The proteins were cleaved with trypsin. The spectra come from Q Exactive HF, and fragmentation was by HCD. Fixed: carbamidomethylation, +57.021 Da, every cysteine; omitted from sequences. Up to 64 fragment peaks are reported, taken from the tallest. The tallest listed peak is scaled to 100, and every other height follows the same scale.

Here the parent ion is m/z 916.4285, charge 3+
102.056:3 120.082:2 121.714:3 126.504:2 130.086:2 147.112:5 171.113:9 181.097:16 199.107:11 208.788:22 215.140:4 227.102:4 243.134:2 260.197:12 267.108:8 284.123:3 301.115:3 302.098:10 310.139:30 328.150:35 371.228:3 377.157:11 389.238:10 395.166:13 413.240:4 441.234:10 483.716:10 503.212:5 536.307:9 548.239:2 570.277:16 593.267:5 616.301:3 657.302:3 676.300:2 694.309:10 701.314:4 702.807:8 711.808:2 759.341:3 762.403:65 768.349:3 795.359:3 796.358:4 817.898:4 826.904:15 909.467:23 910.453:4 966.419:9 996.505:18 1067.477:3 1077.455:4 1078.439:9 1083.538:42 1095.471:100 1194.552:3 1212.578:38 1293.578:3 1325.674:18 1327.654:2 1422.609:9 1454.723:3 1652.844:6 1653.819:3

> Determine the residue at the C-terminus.
Lysine (K).

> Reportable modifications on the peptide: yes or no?
No.

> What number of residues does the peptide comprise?
24 residues.

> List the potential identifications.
{"HEQPTTTNGEPTEIESSFPEFELK": "99%"}

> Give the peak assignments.
- Imm-E, 102.056
- Imm-F, 120.082
- y1-NH3+, 130.086
- y1+, 147.112
- PT-CO internal, 171.113
- PT-H2O internal, 181.097
- PT internal, 199.107
- EI-CO internal, 215.140
- EP internal, 227.102
- EI internal, 243.134
- y2+, 260.197
- b2+, 267.108
- GEP internal, 284.123
- NGE internal, 301.115
- EPT-H2O internal, 310.139
- EPT internal, 328.150
- y3-H2O+, 371.228
- b3-H2O+, 377.157
- y3+, 389.238
- b3+, 395.166
- PTEI internal, 441.234
- b9++, 483.716
- PEFE internal, 503.212
- y4+, 536.307
- b10++, 548.239
- PTEIE internal, 570.277
- b5+, 593.267
- PEFEL internal, 616.301
- b6-H2O+, 676.300
- b6+, 694.309
- b13-H2O++, 702.807
- b13++, 711.808
- b14-H2O++, 759.341
- y6+, 762.403
- b14++, 768.349
- b7+, 795.359
- y14-H2O++, 817.898
- y14++, 826.904
- y7+, 909.467
- b9+, 966.419
- y8+, 996.505
- a10+, 1067.477
- b10-H2O+, 1077.455
- b10-NH3+, 1078.439
- y9+, 1083.538
- b10+, 1095.471
- y10-H2O+, 1194.552
- y10+, 1212.578
- b12+, 1293.578
- y11+, 1325.674
- b13+, 1422.609

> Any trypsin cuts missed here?
It has none.

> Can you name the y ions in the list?
y1, y2, y3, y4, y6, y7, y8, y9, y10, y11 and y14.